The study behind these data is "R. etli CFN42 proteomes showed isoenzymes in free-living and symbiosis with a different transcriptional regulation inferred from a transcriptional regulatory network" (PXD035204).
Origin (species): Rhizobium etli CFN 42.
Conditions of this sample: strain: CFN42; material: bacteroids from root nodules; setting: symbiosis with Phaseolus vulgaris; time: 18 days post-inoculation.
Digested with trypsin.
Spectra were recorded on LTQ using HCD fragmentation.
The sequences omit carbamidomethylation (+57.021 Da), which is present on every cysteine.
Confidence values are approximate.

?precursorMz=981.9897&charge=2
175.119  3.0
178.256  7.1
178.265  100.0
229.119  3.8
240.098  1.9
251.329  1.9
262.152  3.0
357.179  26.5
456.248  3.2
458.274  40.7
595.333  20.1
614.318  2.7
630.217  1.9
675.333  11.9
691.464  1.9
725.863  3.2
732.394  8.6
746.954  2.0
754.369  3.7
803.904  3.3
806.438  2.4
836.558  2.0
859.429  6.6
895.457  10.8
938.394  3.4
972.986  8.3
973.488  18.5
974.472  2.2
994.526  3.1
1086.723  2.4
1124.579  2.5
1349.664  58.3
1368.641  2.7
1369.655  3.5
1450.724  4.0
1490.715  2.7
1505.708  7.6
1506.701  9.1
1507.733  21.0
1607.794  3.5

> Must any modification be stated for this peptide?
No, nothing to report.

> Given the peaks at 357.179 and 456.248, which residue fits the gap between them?
Observed 99.069, residue mass 99.068, matched to valine (V).

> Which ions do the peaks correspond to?
y1 +R 175.12, y2 +S 262.15, y4 +PV 458.27, y5 +H 595.33, y6 +H 732.39, y7 +Y 895.46, y8 +V 994.53, y11 +PEE 1349.66, y11++ 675.33, y12 +T 1450.72, y12++ 725.86, y13 +G 1507.73, y13++ 754.37, y14++ +V 803.90, b2 +VE 229.12, b3 +Q 357.18, b4 +V 456.25, b6 +GT 614.32, b12 1368.64, b13 +H 1505.71, y13-NH3 1490.72, y15-NH3++ 859.43, precursor-H2O++ 972.99, precursor-H2O++ isotope 973.49, b12 isotope 1369.66, b13 isotope 1506.70

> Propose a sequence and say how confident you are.
VEQVGTPEEVYHHPVSR
Confidence in the match: 0.99
Other contenders: n/a